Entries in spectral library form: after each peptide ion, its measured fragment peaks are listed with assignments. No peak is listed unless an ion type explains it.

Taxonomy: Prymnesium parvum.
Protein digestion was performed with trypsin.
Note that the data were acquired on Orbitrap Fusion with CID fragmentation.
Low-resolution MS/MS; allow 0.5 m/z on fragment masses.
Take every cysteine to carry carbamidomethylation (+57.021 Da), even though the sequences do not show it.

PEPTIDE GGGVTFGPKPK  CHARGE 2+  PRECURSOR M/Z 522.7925
226.16 0.15 <y2-H2O>
243.19 0.28 <a4>
244.22 0.38 <y2>
271.15 0.11 <b4>
344.23 0.09 <a5>
372.21 0.16 <b5 or y3>
469.34 0.15 <y4>
514.22 1.00 <precursor-H2O++>
673.44 0.17 <y6>
774.53 0.24 <y7>
Probability: 0.99

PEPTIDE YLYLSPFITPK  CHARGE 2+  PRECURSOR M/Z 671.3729
244.11 0.27 <y2>
249.17 0.75 <a2>
277.20 1.00 <b2>
345.18 0.80 <y3>
395.25 0.22 <y7++>
440.20 0.82 <b3>
458.32 0.18 <y4>
525.35 0.24 <a4>
553.29 0.67 <b4>
612.34 0.10 <a5>
622.43 0.20 <b5-H2O>
640.32 0.36 <b5>
702.40 0.70 <y6>
789.46 0.94 <y7>
902.49 0.37 <y8>
997.48 0.22 <b8>
1065.65 0.47 <y9>
1098.45 0.08 <b9>
Probability: 0.99

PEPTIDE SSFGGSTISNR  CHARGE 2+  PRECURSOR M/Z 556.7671
175.15 0.10 <b2 or y1>
289.22 0.13 <y2>
304.17 0.34 <b3-H2O>
322.12 0.11 <b3>
359.18 0.07 <y3-NH3>
361.23 0.07 <b4-H2O>
376.23 0.89 <y3>
377.16 0.14 <y3 iso1>
379.08 0.21 <b4>
418.18 0.11 <b5-H2O>
436.24 0.11 <b5>
469.73 1.00 <y9++>
489.33 0.34 <y4>
490.32 0.08 <y4 iso1>
513.42 0.14 <y10++>
523.23 0.10 <b6>
547.77 0.80 <precursor-H2O++>
590.35 0.34 <y5>
591.37 0.11 <y5 iso1>
624.28 0.11 <b7>
677.36 0.27 <y6>
678.38 0.09 <y6 iso1>
719.36 0.23 <b8-H2O>
720.32 0.06 <b8-H2O iso1>
734.43 0.38 <y7>
735.33 0.13 <y7 iso1>
737.41 0.21 <b8>
738.30 0.08 <b8 iso1>
791.44 0.80 <y8>
792.48 0.30 <y8 iso1>
824.50 0.07 <b9>
938.50 0.20 <y9 or b10>
Probability: 0.99

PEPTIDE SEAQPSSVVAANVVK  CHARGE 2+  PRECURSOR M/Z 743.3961
217.07 0.06 <b2>
288.13 0.09 <b3>
416.20 0.18 <b4>
459.35 0.08 <y4>
496.19 0.05 <b5-NH3>
530.43 0.14 <y5>
601.41 0.06 <y6>
700.54 0.13 <y7>
734.38 0.14 <precursor-H2O++>
799.47 0.05 <y8>
973.51 0.06 <y10>
1070.63 1.00 <y11>
1240.74 0.06 <b13>
Probability: 0.99

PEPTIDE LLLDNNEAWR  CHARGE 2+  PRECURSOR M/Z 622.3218
199.16 0.22 <a2>
227.14 0.30 <b2>
340.26 0.08 <b3>
361.20 0.19 <y2>
432.16 0.19 <y3>
455.29 0.11 <b4>
509.26 0.70 <y8++>
561.19 0.07 <y4>
565.83 0.13 <y9++>
569.39 0.13 <b5>
613.31 0.41 <precursor-H2O++>
675.29 0.11 <y5>
789.43 0.28 <y6>
795.44 0.07 <b7-NH3>
866.41 0.07 <b8-NH3>
904.46 0.65 <y7>
1017.52 1.00 <y8>
Probability: 0.99